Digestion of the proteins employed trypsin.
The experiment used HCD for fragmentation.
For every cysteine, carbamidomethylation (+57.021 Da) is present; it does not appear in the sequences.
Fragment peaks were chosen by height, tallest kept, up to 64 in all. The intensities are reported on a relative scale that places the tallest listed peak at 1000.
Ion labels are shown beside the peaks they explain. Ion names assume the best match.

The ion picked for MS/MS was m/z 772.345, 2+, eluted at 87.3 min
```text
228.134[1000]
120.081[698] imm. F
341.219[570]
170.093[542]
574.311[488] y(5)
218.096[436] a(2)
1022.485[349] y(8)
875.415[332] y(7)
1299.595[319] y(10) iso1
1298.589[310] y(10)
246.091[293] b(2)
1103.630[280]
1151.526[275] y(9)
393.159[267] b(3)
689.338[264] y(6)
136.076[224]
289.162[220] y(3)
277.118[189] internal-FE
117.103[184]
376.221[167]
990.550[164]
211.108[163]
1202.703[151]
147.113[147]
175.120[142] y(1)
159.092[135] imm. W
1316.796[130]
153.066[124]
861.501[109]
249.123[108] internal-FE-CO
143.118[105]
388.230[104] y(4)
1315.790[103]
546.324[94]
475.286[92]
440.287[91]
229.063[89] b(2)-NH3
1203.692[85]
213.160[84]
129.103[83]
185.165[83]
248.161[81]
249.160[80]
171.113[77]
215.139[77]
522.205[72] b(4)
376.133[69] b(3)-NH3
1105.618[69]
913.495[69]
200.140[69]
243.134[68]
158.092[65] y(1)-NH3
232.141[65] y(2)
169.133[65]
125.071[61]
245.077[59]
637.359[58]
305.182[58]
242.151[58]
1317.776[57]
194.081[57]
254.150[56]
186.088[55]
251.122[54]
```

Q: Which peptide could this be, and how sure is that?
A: NMFEFWDWVGGR (confidence 99%)
Likely also present: VQLVIETTLAVAGTK, 2+, precursor 771.96. Ions: 147.113 is y(1), 228.134 is b(2), 248.161 is y(2), 305.182 is y(3), 341.219 is b(3), 376.221 is y(4), 440.287 is b(4), 475.286 is y(5), 546.324 is y(6), 861.501 is y(9), 990.550 is y(10), 1103.630 is y(11), 1202.703 is y(12), 1315.790 is y(13)